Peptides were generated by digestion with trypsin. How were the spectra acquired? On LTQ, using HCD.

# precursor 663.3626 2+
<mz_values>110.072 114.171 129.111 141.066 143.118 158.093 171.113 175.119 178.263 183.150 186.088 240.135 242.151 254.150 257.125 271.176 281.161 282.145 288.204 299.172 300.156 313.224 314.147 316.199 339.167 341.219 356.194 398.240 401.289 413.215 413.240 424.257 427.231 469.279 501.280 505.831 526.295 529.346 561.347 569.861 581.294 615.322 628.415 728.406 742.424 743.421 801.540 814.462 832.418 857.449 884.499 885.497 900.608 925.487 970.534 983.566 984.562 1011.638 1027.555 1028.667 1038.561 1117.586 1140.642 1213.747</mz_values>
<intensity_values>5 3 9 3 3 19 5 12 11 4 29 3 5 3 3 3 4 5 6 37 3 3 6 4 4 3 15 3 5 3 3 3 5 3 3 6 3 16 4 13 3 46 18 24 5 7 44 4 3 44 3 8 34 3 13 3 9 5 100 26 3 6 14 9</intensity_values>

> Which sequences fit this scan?
1) NAIGIELPNQTR - very high, 99%

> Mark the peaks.
143.12	internal IG-CO
158.09	a2+
171.11	internal IG
175.12	y1+
186.09	b2+
242.15	internal AIG
271.18	a3+
281.16	b3-H2O+
282.15	b3-NH3+
299.17	b3+
300.16	internal GIE
339.17	b4-NH3+
356.19	b4+
413.24	internal IGIE
469.28	b5+
581.29	b6-NH3+
615.32	y5+
728.41	y6+
857.45	y7+
970.53	y8+
1027.56	y9+
1140.64	y10+

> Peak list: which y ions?
y1, y5, y6, y7, y8, y9 and y10.

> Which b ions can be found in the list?
b2, b3, b4 and b5.